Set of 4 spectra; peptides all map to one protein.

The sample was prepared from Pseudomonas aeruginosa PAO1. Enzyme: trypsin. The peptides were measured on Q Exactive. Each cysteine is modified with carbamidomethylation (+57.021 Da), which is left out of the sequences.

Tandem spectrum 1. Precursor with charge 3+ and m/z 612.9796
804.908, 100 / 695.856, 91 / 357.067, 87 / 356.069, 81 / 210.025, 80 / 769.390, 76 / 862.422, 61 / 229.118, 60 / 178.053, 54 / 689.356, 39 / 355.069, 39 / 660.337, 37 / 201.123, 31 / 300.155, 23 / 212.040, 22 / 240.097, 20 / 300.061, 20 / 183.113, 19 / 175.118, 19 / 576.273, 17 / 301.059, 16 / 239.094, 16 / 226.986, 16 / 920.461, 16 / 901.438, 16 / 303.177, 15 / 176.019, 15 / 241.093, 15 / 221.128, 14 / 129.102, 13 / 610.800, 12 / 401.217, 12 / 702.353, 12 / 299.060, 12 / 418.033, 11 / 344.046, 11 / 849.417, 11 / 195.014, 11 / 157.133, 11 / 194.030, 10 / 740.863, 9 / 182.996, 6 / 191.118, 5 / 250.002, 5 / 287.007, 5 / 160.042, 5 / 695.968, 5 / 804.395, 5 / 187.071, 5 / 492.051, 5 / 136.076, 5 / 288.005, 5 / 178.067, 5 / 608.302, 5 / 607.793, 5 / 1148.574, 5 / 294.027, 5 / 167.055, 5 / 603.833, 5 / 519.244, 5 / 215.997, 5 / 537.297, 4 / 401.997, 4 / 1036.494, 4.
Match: LDAFAVRYPDLGSEQR
Assignment confidence: firm
Not ruled out: none close
Fragment annotation: imm. Y 136.076, y1 175.118, int. DA 187.071, a2 201.123, b2 229.118, b3 300.155, y2 303.177, y5 576.273, y10(2+) 610.800, y11(2+) 660.337, y6 689.356, y12(2+) 695.856, y13(2+) 769.390, y14(2+) 804.908, y15(2+) 862.422, y8 901.438, b10 1148.574

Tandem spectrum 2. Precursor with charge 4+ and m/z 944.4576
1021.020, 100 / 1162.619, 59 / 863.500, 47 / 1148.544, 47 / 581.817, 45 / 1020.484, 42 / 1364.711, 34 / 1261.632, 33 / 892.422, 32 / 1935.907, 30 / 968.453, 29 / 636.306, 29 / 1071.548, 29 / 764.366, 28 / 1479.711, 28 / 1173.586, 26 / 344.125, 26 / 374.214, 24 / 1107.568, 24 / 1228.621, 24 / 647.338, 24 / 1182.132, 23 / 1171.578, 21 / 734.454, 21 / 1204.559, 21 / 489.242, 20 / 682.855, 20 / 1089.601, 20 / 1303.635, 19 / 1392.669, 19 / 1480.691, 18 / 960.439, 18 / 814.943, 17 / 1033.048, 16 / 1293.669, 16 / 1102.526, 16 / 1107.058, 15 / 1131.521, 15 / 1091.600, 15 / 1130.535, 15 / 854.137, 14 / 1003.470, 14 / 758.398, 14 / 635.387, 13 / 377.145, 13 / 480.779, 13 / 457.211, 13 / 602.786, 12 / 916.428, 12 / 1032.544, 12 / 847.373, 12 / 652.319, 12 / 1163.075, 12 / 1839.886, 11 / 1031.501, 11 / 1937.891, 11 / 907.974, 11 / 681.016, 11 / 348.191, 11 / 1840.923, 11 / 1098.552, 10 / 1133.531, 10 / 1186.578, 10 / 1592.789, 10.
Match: LSVVHVVEPMAMAFGGDVPMDLSMLQQQQFDQAR
Assignment confidence: firm
Not ruled out: none close
Fragment annotation: int. PMD 344.125, y3 374.214, int. FGGD 377.145, int. VEPM 457.211, b9(2+) 480.779, y4 489.242, b11(2+) 581.817, b6 635.387, y5 636.306, b12(2+) 647.338, b13(2+) 682.855, b7 734.454, y6 764.366, b8 863.500, y7 892.422, y16(2+) 968.453, y8-17 1003.470, y8 1020.484, b10 1091.600, y9-18 1130.535, y9-17 1131.521, y9 1148.544, b11 1162.619, y10 1261.632, b12 1293.669, b13 1364.711, y11 1392.669, y12 1479.711, y13 1592.789, y16 1935.907

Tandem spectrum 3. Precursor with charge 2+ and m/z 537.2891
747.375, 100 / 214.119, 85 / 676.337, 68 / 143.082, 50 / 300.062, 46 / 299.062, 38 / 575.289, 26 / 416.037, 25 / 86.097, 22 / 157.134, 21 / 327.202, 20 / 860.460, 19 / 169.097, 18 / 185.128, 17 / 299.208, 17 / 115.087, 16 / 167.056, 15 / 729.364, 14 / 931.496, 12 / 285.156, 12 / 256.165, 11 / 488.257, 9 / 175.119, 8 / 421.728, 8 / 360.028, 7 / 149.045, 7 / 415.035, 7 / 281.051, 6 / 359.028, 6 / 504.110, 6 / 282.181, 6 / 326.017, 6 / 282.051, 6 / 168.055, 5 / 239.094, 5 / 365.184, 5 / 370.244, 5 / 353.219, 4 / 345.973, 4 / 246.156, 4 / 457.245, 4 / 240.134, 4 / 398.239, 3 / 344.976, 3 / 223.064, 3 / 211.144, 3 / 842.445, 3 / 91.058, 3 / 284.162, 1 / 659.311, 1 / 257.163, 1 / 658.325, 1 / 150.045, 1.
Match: AAALATSNQAR
Assignment confidence: firm
Not ruled out: none close
Fragment annotation: imm. L/I 86.097, a2 115.087, b2 143.082, int. AL-28 157.134, y1 175.119, int. AL 185.128, b3 214.119, y2 246.156, int. AAL 256.165, a4 299.208, b4 327.202, y7-18(2+) 365.184, a5 370.244, b5 398.239, y8-18(2+) 421.728, y9-18(2+) 457.245, y4 488.257, y5 575.289, y6-18 658.325, y6-17 659.311, y6 676.337, y7-18 729.364, y7 747.375, y8-18 842.445, y8 860.460, y9 931.496

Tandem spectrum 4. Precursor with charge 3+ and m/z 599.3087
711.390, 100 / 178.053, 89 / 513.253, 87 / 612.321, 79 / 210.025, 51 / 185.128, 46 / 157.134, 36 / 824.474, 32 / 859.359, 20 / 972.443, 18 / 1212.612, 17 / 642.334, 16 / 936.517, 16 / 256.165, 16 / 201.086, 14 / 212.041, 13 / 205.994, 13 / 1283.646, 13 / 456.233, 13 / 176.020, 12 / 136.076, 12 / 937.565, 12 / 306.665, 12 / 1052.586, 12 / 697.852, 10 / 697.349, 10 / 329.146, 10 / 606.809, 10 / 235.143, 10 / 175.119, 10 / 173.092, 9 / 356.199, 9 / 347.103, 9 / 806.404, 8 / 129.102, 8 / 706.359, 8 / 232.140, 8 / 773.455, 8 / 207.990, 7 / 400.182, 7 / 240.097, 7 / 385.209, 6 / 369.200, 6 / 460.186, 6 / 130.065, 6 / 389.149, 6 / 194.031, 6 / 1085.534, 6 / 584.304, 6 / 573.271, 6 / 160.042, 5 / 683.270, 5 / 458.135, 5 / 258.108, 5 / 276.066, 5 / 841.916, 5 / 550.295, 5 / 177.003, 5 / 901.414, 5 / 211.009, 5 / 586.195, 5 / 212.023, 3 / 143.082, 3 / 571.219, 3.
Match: LAAEQACDLIVVGSHGR
Assignment confidence: firm
Not ruled out: none close
Fragment annotation: int. AA 143.082, a2 157.134, int. AE-28 173.092, y1 175.119, b2 185.128, int. AE 201.086, y2 232.140, int. EQ-18 240.097, b3 256.165, int. EQ 258.108, int. CD 276.066, y6(2+) 306.665, int. AEQ 329.146, int. ACD 347.103, y7(2+) 356.199, y3 369.200, b4 385.209, int. CDL 389.149, int. AAEQ 400.182, y4 456.233, int. ACDL 460.186, y5 513.253, b6 584.304, y11(2+) 606.809, y6 612.321, y12(2+) 642.334, y13-18(2+) 697.349, y13-17(2+) 697.852, y13(2+) 706.359, y7 711.390, y15(2+) 806.404, y8 824.474, y16(2+) 841.916, b8 859.359, y9 937.565, b9 972.443, y10 1052.586, b10 1085.534, y11 1212.612

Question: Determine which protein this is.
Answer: Universal stress protein (PA3017, Q9HZI9).

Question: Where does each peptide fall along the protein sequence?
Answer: AAALATSNQAR (23-33), LSVVHVVEPMAMAFGGDVPMDLSMLQQQQFDQAR (34-67), LDAFAVRYPDLGSEQR (70-85), LAAEQACDLIVVGSHGR (99-115).

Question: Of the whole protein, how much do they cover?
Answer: Out of 145 residues, 78; that is 54%.